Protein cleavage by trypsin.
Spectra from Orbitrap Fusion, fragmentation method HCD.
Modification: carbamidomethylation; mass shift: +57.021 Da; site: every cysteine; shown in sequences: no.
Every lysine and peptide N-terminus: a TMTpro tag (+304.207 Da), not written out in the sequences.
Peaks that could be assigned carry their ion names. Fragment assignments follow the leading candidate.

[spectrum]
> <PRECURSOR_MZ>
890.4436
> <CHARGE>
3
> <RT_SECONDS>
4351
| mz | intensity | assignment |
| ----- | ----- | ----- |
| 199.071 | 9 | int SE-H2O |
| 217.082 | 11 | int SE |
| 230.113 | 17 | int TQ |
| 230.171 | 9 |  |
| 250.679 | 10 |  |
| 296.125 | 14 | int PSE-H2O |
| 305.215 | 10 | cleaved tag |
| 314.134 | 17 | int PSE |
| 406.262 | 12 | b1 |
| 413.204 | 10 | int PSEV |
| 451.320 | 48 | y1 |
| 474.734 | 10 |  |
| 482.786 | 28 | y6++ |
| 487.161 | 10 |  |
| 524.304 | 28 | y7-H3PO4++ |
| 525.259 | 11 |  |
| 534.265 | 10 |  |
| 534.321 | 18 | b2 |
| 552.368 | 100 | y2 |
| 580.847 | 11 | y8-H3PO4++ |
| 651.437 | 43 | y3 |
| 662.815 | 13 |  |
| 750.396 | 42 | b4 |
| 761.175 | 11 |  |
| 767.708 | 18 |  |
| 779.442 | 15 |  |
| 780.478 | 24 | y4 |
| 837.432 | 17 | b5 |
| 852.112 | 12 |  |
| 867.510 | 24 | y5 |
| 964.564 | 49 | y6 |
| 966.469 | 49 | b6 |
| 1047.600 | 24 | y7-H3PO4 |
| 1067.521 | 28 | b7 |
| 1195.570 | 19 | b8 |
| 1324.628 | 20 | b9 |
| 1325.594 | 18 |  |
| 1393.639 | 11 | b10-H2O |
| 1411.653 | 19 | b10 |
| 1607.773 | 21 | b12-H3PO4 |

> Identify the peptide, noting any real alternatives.
TQSESETQESLT[Phospho]PSEVTK (very high, 99%)

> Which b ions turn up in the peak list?
b1, b2, b4, b5, b6, b7, b8, b9 and b10.